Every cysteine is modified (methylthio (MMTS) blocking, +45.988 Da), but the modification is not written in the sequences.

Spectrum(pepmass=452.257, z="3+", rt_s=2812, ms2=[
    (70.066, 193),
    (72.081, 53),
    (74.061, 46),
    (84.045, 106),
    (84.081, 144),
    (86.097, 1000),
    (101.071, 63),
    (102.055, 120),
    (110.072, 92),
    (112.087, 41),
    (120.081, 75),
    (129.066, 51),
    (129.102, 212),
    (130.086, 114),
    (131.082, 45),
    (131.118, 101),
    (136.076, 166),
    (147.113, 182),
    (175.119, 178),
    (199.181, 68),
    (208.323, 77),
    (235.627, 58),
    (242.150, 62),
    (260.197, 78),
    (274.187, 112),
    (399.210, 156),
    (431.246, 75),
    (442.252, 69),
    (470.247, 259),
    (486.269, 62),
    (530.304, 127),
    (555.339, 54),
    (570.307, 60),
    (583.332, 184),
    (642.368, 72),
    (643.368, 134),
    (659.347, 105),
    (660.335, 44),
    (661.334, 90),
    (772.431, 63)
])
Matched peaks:
ion	m/z
y1	175.119
y2	274.187
y4	530.304
y5	659.347
y6	772.431
b3	399.210
b4	470.247
b4^2	235.627
b5	583.332
a4	442.252
a5	555.339
immonium V	72.081
immonium E-H2O	84.045
immonium L/I	86.097
immonium Q	101.071
immonium E	102.055
immonium R-NH3	112.087
ID: RQNALLEQQVR
P(correct): 99%
Lower-ranked matches: none
Calculated monoisotopic mass: 1353.7477 Da
Matched intensity: 55%
Backbone bonds with an ion: 7 of 10
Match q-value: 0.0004
Protein's organism: Mus musculus
Residues the ladder does not order: R1-N3

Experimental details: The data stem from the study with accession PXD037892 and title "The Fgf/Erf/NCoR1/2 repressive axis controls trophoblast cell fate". organism=Mus musculus. Sample conditions: strain: TSGFP trophoblast stem cell line; material: trophoblast stem cells; genotype: Tbl1x-3xFlag overexpression; treatment: PD0325901; dose: 3 µM; extract: anti-FLAG co-immunoprecipitation of nuclear extract, on-bead digest; method: Q Exactive HF. Protease: trypsin. The data were collected using HCD fragmentation.